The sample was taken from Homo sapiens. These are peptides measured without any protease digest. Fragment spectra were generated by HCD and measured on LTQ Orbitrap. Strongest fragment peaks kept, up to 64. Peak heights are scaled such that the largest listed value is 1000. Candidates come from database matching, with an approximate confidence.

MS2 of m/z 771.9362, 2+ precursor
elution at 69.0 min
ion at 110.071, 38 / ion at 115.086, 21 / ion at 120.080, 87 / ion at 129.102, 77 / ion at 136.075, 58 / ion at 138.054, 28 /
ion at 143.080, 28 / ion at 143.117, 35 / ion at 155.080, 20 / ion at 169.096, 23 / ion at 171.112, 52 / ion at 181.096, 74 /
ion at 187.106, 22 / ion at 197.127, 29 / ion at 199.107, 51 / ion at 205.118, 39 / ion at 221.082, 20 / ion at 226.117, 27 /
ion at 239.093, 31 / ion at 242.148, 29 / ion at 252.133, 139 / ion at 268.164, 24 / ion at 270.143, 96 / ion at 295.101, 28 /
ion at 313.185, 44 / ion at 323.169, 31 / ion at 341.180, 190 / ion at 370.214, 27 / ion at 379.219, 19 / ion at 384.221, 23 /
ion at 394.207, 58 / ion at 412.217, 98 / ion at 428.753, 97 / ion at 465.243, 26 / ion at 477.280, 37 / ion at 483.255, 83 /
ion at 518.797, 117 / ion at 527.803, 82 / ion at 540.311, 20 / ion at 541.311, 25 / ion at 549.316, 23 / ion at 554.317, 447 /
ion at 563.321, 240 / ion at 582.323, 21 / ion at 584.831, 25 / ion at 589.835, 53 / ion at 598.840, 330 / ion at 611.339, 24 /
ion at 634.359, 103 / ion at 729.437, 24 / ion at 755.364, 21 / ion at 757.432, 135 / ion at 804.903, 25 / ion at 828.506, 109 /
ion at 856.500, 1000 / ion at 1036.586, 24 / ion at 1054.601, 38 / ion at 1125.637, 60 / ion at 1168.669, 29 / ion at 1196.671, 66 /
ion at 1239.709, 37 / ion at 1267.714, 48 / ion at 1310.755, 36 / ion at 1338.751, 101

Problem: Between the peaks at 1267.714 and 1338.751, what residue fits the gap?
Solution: Subtraction gives 71.037, which matches the residue mass of alanine (A) (71.037).

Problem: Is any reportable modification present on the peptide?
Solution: No, none to report.

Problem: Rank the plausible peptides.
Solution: RPVAFSVVPTAAAAVS [near certain, 99%]

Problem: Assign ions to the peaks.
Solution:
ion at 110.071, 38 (n/a) / ion at 115.086, 21 (AA-CO internal) / ion at 120.080, 87 (immonium F) / ion at 129.102, 77 (n/a) / ion at 136.075, 58 (n/a) / ion at 138.054, 28 (n/a) /
ion at 143.080, 28 (AA internal) / ion at 143.117, 35 (VA-CO internal) / ion at 155.080, 20 (n/a) / ion at 169.096, 23 (n/a) / ion at 171.112, 52 (VA internal) / ion at 181.096, 74 (PT-H2O internal) /
ion at 187.106, 22 (y2-H2O) / ion at 197.127, 29 (PV internal) / ion at 199.107, 51 (PT internal) / ion at 205.118, 39 (y2) / ion at 221.082, 20 (n/a) / ion at 226.117, 27 (n/a) /
ion at 239.093, 31 (n/a) / ion at 242.148, 29 (AAV internal) / ion at 252.133, 139 (PTA-H2O internal) / ion at 268.164, 24 (PVA internal) / ion at 270.143, 96 (PTA internal) / ion at 295.101, 28 (n/a) /
ion at 313.185, 44 (AAAV internal) / ion at 323.169, 31 (n/a) / ion at 341.180, 190 (PTAA internal) / ion at 370.214, 27 (n/a) / ion at 379.219, 19 (n/a) / ion at 384.221, 23 (n/a) /
ion at 394.207, 58 (n/a) / ion at 412.217, 98 (PTAAA internal) / ion at 428.753, 97 (b8(2+)) / ion at 465.243, 26 (n/a) / ion at 477.280, 37 (b9(2+)) / ion at 483.255, 83 (PTAAAA internal) /
ion at 518.797, 117 (b10-H2O(2+)) / ion at 527.803, 82 (b10(2+)) / ion at 540.311, 20 (n/a) / ion at 541.311, 25 (n/a) / ion at 549.316, 23 (n/a) / ion at 554.317, 447 (n/a) /
ion at 563.321, 240 (b11(2+)) / ion at 582.323, 21 (n/a) / ion at 584.831, 25 (n/a) / ion at 589.835, 53 (b12-H2O(2+)) / ion at 598.840, 330 (b12(2+)) / ion at 611.339, 24 (n/a) /
ion at 634.359, 103 (b13(2+)) / ion at 729.437, 24 (a7) / ion at 755.364, 21 (n/a) / ion at 757.432, 135 (b7) / ion at 804.903, 25 (n/a) / ion at 828.506, 109 (a8) /
ion at 856.500, 1000 (b8) / ion at 1036.586, 24 (b10-H2O) / ion at 1054.601, 38 (b10) / ion at 1125.637, 60 (b11) / ion at 1168.669, 29 (n/a) / ion at 1196.671, 66 (b12) /
ion at 1239.709, 37 (a13) / ion at 1267.714, 48 (b13) / ion at 1310.755, 36 (a14) / ion at 1338.751, 101 (b14)

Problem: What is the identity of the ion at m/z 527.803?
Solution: Identity of m/z 527.803: b10(2+) - the first 10 residues (RPVAFSVVPT), charge 2+.